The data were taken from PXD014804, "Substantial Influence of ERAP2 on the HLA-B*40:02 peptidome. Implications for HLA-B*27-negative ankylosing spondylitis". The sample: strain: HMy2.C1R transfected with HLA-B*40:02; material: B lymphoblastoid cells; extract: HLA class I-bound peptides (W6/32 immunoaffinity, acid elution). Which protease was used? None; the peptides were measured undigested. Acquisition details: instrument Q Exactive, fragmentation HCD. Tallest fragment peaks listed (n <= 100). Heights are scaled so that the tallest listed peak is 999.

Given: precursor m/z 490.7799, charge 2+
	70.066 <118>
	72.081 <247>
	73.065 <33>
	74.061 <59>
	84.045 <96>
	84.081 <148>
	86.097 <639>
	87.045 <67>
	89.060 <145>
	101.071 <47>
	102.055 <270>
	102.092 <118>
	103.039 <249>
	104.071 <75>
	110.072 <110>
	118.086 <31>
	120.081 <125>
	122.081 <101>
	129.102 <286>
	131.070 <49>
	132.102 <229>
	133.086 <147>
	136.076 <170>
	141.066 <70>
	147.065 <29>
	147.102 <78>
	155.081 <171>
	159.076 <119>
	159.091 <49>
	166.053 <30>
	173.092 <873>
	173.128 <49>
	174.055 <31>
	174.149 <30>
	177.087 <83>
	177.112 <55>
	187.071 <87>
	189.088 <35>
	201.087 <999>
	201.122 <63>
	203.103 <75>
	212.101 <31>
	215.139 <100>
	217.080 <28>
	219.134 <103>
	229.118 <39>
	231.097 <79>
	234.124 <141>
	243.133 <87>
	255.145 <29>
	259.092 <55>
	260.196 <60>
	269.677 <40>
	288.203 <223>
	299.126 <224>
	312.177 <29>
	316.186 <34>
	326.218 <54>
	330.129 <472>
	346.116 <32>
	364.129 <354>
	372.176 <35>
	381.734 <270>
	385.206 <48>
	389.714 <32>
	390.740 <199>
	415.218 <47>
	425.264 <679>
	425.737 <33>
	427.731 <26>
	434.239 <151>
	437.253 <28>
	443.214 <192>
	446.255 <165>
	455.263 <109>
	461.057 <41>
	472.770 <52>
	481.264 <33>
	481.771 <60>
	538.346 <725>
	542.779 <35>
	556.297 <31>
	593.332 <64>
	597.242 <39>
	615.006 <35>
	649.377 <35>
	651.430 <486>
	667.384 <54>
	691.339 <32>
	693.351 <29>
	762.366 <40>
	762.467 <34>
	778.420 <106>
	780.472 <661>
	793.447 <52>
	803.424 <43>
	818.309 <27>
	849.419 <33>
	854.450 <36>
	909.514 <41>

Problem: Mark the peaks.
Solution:
  84.045 imm E-H2O
  86.097 imm L/I
  102.055 imm E
  110.072 imm H
  132.102 y1
  173.092 a2
  201.087 b2
  215.139 int(EL-CO)
  231.097 int(EE-CO)
  243.133 int(EL)
  259.092 int(EE)
  269.677 y4^2
  288.203 y2
  326.218 y5^2
  330.129 b3
  372.176 int(EEL)
  381.734 y6-H2O^2
  390.740 y6^2
  415.218 a4
  425.264 y3
  443.214 b4
  446.255 y7-H2O^2
  455.263 y7^2
  481.771 parent-H2O^2
  538.346 y4
  556.297 b5
  651.430 y5
  693.351 b6
  762.467 y6-H2O
  780.472 y6
  909.514 y7

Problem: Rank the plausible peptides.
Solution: AEELIHRL - 99%

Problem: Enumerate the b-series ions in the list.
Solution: b2, b3, b4, b5 and b6.